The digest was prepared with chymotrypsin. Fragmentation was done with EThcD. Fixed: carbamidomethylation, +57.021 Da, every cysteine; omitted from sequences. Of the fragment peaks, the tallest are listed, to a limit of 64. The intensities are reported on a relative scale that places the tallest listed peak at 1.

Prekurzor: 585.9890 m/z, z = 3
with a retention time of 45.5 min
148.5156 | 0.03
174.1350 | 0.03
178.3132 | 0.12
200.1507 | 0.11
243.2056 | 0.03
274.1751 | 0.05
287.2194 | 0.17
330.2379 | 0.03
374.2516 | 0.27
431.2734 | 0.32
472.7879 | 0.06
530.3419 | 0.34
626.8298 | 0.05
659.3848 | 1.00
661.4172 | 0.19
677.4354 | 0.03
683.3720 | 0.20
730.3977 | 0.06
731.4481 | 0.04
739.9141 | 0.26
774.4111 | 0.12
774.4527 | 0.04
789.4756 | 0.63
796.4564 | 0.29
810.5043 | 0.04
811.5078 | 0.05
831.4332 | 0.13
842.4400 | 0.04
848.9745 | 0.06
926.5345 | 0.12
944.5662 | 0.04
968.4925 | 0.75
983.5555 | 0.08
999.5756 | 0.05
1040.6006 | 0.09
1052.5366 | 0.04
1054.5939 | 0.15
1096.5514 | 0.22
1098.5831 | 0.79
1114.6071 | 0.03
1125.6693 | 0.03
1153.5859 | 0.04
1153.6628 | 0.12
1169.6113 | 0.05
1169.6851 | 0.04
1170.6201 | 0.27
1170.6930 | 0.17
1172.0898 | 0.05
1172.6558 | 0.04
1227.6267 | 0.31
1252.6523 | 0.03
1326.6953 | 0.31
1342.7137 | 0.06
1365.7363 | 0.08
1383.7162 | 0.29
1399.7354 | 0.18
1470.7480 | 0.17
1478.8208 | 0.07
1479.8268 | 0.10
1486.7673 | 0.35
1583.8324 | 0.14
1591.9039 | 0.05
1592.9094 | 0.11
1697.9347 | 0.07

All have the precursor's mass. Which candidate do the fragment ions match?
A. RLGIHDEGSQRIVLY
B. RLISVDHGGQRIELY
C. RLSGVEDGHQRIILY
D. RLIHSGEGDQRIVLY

Answer: C, RLSGVEDGHQRIILY.

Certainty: very strong, 99%
Peak assignments:
mz,ion
677.4354,y5
999.5756,y8
1114.6071,y9
1342.7137,y11
1399.7354,y12
1486.7673,y13
661.4172,z5
789.4756,z6
926.5345,z7
983.5555,z8
1098.5831,z9
1227.6267,z10
1326.6953,z11
1383.7162,z12
1470.7480,z13
1583.8324,z14
174.1350,c1
287.2194,c2
374.2516,c3
431.2734,c4
530.3419,c5
659.3848,c6
774.4111,c7
831.4332,c8
968.4925,c9
1096.5514,c10
1252.6523,c11
626.8298,c11(2+)
1365.7363,c12
683.3720,c12(2+)
1478.8208,c13
739.9141,c13(2+)
1591.9039,c14
796.4564,c14(2+)
1479.8268,c13+i